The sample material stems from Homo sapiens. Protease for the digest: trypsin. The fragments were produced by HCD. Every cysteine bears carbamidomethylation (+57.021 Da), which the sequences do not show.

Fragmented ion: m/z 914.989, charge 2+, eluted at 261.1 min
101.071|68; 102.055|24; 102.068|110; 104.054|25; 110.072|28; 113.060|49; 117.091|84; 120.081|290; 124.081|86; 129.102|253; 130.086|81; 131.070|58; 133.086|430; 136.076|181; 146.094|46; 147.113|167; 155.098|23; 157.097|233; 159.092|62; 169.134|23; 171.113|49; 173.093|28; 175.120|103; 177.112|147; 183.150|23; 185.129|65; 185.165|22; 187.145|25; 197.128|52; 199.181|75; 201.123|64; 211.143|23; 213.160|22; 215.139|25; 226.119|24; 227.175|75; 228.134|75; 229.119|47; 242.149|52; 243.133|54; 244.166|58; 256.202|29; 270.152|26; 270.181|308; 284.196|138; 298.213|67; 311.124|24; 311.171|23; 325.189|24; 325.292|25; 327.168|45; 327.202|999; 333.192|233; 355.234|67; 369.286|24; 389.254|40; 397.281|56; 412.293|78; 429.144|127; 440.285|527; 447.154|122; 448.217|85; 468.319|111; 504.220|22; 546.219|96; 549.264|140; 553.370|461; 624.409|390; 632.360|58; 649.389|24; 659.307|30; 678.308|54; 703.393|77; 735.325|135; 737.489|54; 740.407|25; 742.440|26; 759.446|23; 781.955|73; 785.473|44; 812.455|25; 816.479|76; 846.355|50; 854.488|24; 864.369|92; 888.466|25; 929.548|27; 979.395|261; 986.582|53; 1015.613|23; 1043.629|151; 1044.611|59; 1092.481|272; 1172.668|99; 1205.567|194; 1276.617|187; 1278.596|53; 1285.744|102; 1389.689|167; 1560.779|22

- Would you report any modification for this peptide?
  The answer is yes: carbamylation on the N-terminus.

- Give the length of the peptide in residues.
  Length: 16 residues.

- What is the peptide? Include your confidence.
  [Carbamyl]-ILGILALIDEGETDWK
ID confidence: 99%
Next best: none close

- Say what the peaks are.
  102.06 = imm. E, 129.10 = a1+, 130.09 = y1-NH3+, 147.11 = y1+, 157.10 = b1+, 159.09 = imm. W, 171.11 = internal LG, 185.13 = internal LA, 199.18 = internal IL-CO, 201.12 = internal ID-CO, 227.18 = internal IL, 229.12 = internal ID, 270.18 = b2+, 284.20 = internal LGI, 298.21 = internal ILA, 327.20 = b3+, 333.19 = y2+, 355.23 = internal GILA, 397.28 = internal LGIL, 412.29 = a4+, 440.29 = b4+, 448.22 = y3+, 549.26 = y4+, 553.37 = b5+, 624.41 = b6+, 678.31 = y5+, 735.33 = y6+, 737.49 = b7+, 846.36 = y7-H2O+, 864.37 = y7+, 979.40 = y8+, 1092.48 = y9+, 1205.57 = y10+, 1276.62 = y11+, 1389.69 = y12+

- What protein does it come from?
  Inorganic pyrophosphatase 2, mitochondrial (PPA2, Q9H2U2), residues 188 to 203.